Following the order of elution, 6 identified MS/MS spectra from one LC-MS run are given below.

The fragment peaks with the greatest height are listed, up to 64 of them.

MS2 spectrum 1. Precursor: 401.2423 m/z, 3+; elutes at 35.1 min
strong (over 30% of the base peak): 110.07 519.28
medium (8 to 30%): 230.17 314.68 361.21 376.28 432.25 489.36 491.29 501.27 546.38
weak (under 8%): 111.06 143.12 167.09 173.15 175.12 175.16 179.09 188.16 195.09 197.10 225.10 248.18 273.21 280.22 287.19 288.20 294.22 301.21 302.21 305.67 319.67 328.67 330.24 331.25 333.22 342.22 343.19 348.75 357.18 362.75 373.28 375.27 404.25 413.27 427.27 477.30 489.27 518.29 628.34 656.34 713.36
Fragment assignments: {"376.28": "y1", "489.36": "y2", "546.38": "y3", "342.22": "y4++", "361.21": "b1", "432.25": "b2", "519.28": "b3", "656.34": "b4", "328.67": "b4++", "713.36": "b5", "357.18": "b5++", "501.27": "b3-H2O", "319.67": "b4-H2O++", "333.22": "a1", "404.25": "a2", "491.29": "a3", "628.34": "a4", "167.09": "int(HG-CO)", "195.09": "int(HG)", "197.10": "int(SH-CO)", "225.10": "int(SH)", "110.07": "immonium H", "230.17": "intact tag"}
Candidate: (tmt)-MASHGIK(tmt)
Estimated probability: 99%
Modified residues: a TMT 6/10/11-plex tag on the N-terminus and a TMT 6/10/11-plex tag on K7
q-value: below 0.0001

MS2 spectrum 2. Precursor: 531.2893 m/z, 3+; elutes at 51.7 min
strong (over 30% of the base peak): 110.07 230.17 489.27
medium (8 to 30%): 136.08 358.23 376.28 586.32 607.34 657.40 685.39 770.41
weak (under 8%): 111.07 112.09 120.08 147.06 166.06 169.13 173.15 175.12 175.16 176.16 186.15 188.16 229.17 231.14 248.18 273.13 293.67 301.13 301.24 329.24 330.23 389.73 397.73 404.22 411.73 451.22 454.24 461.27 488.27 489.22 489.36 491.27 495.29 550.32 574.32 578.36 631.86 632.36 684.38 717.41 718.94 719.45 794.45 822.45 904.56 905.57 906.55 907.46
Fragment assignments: {"376.28": "y1", "550.32": "y2", "607.34": "y3", "770.41": "y4", "907.46": "y5", "454.24": "y5++", "358.23": "b1", "489.27": "b2", "586.32": "b3", "685.39": "b4", "822.45": "b5", "411.73": "b5++", "330.23": "a1", "461.27": "a2", "657.40": "a4", "794.45": "a5", "273.13": "int(HY-CO)", "301.13": "int(HY)", "110.07": "immonium H", "136.08": "immonium Y", "230.17": "intact tag"}
Candidate: [+229.1629]-QMPVHYGC[+71.0371]K[+229.1629]
Estimated probability: 90%

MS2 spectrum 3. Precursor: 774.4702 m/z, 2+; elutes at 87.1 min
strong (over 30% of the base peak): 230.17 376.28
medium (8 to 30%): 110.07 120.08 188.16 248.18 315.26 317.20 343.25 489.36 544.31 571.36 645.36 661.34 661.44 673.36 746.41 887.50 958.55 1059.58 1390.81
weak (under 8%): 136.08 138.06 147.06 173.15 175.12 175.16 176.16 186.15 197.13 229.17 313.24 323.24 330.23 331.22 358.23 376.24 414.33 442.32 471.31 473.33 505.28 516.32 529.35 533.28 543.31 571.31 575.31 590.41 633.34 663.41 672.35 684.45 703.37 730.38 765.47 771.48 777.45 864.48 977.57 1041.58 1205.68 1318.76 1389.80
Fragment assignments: {"376.28": "y1", "489.36": "y2", "663.41": "y3", "777.45": "y5", "864.48": "y6", "977.57": "y7", "1205.68": "y9", "343.25": "b1", "442.32": "b2", "571.36": "b3", "684.45": "b4", "771.48": "b5", "315.26": "a1", "414.33": "a2", "765.47": "precursor-H2O++", "230.17": "intact tag"}
Candidate: [+229.1629]-LVELSGGC[+71.0371]IK[+229.1629]
Estimated probability: 90%

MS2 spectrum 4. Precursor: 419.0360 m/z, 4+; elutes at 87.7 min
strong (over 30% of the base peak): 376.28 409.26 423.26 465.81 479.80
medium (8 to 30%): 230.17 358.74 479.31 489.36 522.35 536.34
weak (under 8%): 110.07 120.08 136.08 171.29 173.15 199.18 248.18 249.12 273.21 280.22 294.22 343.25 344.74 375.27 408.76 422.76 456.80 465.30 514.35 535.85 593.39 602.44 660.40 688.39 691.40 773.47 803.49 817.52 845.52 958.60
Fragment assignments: {"376.28": "y1", "489.36": "y2", "602.44": "y3", "294.22": "b1++", "358.74": "b2++", "845.52": "b3", "423.26": "b3++", "958.60": "b4", "479.80": "b4++", "536.34": "b5++", "817.52": "a3", "230.17": "intact tag"}
Candidate: (tmt)-K(tmt)EEILLIK(tmt)
Estimated probability: 99%
Modified residues: a TMT 6/10/11-plex tag on the N-terminus, a TMT 6/10/11-plex tag on K1 and a TMT 6/10/11-plex tag on K8
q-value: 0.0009

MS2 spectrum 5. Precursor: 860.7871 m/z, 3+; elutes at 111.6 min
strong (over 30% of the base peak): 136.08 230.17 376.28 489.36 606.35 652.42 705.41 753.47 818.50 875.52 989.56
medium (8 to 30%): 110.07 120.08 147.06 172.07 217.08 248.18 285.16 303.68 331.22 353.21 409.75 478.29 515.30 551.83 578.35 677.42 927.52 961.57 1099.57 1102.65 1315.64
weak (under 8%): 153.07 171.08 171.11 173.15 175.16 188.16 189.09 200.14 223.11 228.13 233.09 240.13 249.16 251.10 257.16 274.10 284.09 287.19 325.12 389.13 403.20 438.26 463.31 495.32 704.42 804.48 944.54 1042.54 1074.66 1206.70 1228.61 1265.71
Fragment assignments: {"376.28": "y1", "489.36": "y2", "652.42": "y3", "753.47": "y4", "927.52": "y5", "1042.54": "y6", "1099.57": "y7", "1228.61": "y8", "1315.64": "y9", "331.22": "b1", "478.29": "b2", "606.35": "b3", "705.41": "b4", "818.50": "b5", "875.52": "b6", "989.56": "b7", "1102.65": "b8", "1265.71": "b9", "578.35": "a3", "677.42": "a4", "961.57": "a7", "171.11": "int(LG)", "172.07": "int(GN)", "189.09": "int(SE-CO)", "200.14": "int(QV-CO)", "217.08": "int(SE)", "223.11": "int(YS-CO)", "228.13": "int(QV)", "233.09": "int(YS-H2O)", "251.10": "int(YS)", "274.10": "int(SEG)", "285.16": "int(LGN)", "389.13": "int(SEGD)", "120.08": "immonium F", "136.08": "immonium Y", "230.17": "intact tag"}
Candidate: [+229.1629]-TFQVLGNLYSEGDC[+71.0371]TYLK[+229.1629]
Estimated probability: 90%

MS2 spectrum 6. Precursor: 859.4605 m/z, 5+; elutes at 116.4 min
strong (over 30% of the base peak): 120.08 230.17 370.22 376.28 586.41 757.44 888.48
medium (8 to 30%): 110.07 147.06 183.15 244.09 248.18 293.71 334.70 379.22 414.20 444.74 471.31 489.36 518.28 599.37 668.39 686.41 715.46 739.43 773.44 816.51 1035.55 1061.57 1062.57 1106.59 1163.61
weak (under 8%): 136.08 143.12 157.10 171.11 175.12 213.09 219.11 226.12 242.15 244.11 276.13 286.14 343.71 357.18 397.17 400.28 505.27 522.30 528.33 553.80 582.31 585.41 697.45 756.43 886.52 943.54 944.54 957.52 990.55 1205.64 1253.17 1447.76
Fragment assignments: {"376.28": "y1", "489.36": "y2", "586.41": "y3", "293.71": "y3++", "715.46": "y4", "816.51": "y5", "990.55": "y6", "1205.64": "y8", "1253.17": "y18++", "400.28": "b2", "471.31": "b3", "528.33": "b4", "599.37": "b5", "686.41": "b6", "757.44": "b7", "888.48": "b8", "1035.55": "b9", "1106.59": "b10", "1163.61": "b11", "697.45": "y4-H2O", "944.54": "y12-H2O++", "668.39": "b6-H2O", "739.43": "b7-H2O", "143.12": "int(VA-CO)", "157.10": "int(GV)", "171.11": "int(VA)", "219.11": "int(FA)", "242.15": "int(LQ)", "244.09": "int(QD)", "276.13": "int(FAG)", "286.14": "int(DLG)", "357.18": "int(LQD)", "414.20": "int(GLQD)", "120.08": "immonium F", "230.17": "intact tag"}
Candidate: [+229.1629]-AVAGASAMFAGLQDLGVANGEDLK[+229.1629]ETLTNC[+71.0371]TEPLK[+229.1629]
Estimated probability: 90%

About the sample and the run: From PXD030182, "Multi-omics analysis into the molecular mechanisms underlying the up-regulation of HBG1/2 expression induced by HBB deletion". The specimen is from Homo sapiens. Protease for the digest: trypsin. Fragmentation was carried out by HCD, with LTQ Orbitrap as the instrument.